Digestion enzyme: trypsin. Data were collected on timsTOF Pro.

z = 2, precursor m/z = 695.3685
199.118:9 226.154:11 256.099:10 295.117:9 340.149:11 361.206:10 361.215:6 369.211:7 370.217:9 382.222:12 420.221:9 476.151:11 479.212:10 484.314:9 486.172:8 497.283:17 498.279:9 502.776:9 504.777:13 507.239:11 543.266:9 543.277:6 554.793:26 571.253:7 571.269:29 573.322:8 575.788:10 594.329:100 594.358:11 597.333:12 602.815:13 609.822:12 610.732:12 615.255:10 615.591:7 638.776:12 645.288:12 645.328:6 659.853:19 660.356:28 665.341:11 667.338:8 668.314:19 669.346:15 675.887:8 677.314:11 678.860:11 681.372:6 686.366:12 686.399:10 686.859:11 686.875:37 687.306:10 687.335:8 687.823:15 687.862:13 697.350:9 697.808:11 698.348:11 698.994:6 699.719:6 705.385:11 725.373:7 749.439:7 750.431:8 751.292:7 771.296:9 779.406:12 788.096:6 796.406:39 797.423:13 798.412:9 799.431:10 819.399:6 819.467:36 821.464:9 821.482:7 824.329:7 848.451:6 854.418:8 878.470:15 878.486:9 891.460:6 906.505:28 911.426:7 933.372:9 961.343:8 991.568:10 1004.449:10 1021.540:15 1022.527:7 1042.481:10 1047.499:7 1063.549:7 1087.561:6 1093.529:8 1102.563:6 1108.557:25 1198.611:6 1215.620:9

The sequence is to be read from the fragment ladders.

A precursor at m/z 695.3685 with charge 2+ means a neutral mass of 1388.722 Da.

y series, read from the C-terminus, beginning at water plus a proton (19.018):
y? 497.283: +478.265 = a gap (residues unknown)
y? 594.329: +97.046 = P
y? 819.467: +225.138 = possibly K + P (order not shown)
y? 906.505: +87.038 = S
y? 1021.540: +115.035 = D
y? 1108.557: +87.017 = S
What is left from the last y ion to MH+: 281.17 = a gap (residues unknown)

With a proton (1.007) as the starting point, the b ladder from the N-terminus reads:
b? 369.211: +368.204 = a gap (residues unknown)
b? 571.269: +202.058 = possibly A + M, or D + S (order not shown)
b? 668.314: +97.045 = P
b? 796.406: +128.092 = K
b? 1087.561: +291.155 = possibly K + Y (order not shown)
b? 1215.620: +128.059 = Q
Gap between the last b ion and the whole peptide (MH+, less water): 156.10 = R

The complement of y 497.283 lies 194.11 from b 1087.561: a gap consistent with P + P

Reading, N- to C-terminus: [281.17 Da]SDSPKP[194.11 Da]QR (unresolved stretches are given as masses).

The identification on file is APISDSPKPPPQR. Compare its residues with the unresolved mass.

API weighs 281.174, for the gap of 281.17.
PP weighs 194.106, for the gap of 194.11.
Peptide mass: 1388.741 Da (calculated).

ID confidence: 99%
Matched peaks: 594.329 (y5) | 796.406 (b8) | 819.467 (y7) | 571.269 (b6) | 906.505 (y8) | 660.356 (y12^2 M+1) | 554.793 (y10^2) | 1108.557 (y10) | 668.314 (b7) | 659.853 (y12^2) | 497.283 (y4) | 1021.540 (y9) | 602.815 (y11-NH3^2) | 779.406 (b8-NH3) | 686.366 (parent-H2O^2) | 705.385 (y6-NH3) | 686.859 (parent-NH3^2) | 420.221 (internal PPPQ) | 1215.620 (b12) | 369.211 (b4) | 1198.611 (b12-NH3) | 1087.561 (b11)